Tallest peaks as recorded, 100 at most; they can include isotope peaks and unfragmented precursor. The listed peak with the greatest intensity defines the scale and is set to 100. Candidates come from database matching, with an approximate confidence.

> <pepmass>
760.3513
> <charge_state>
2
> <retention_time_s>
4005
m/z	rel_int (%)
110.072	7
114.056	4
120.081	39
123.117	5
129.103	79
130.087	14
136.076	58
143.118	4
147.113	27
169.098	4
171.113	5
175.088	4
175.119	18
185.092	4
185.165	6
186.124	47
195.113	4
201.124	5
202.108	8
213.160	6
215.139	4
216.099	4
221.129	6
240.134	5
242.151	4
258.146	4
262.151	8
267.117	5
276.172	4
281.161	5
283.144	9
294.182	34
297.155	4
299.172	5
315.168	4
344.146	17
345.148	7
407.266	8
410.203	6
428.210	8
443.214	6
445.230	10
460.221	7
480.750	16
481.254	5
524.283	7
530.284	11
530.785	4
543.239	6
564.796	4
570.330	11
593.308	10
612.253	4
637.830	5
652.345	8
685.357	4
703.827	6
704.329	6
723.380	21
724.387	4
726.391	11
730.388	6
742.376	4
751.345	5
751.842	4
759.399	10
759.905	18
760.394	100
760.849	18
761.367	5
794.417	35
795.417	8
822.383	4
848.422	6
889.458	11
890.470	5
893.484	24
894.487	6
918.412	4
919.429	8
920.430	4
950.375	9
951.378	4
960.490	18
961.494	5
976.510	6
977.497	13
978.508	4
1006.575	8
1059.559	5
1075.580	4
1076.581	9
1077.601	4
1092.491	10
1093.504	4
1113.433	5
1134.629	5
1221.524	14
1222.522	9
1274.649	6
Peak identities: b(1) 114.056; imm. F 120.081; y(1)-H2O 129.103; y(1)-NH3 130.087; imm. Y 136.076; y(1) 147.113; y(2)-H2O 276.172; b(3)-H2O 281.161; y(2) 294.182; internal GKE-H2O 297.155; b(3) 299.172; internal GKE 315.168; y(3) 407.266; b(4)-H2O 410.203; b(4) 428.210; b(5) 543.239; y(4) 570.330; y(5) 685.357; y(11)++ 703.827; y(11)++ 13C 704.329; precursor-H2O++ 751.345; precursor-H2O++ 13C 751.842; y(6) 848.422; b(8) 950.375; b(8) 13C 951.378; y(8) 1092.491; b(9) 1113.433; y(9) 1221.524; y(9) 13C 1222.522
Matches: {"[+42.0106]-AGKEDEYDYLFK": "99%"}
Formula: C70H98N14O24
Error: +0.1 ppm
Backbone bonds with an ion: 10 of 11
Protein: Rab11A, RAB family GTPase (Rab11A, D8LQC1)
Protein positions: 2-13
Residues whose order the peaks leave open: G2-K3
Probable co-eluting peptide: KVNQNAAYAVSGALVAAQYVSR (3+, m/z 760.74): y(1) 175.119; y(2) 262.151; y(4) 524.283; y(5) 652.345; y(6) 723.380; b(7) 726.391; y(7) 794.417; b(8) 889.458; y(8) 893.484; b(9) 960.490; y(9) 1006.575; b(10) 1059.559; y(10) 1077.601; y(11) 1134.629; b(13) 1274.649

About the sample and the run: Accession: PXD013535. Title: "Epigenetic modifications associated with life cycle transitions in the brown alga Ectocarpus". The sample was prepared from Ectocarpus siliculosus. Digestion protease: trypsin. Spectra were acquired by HCD fragmentation; the instrument was Q Exactive HF-X.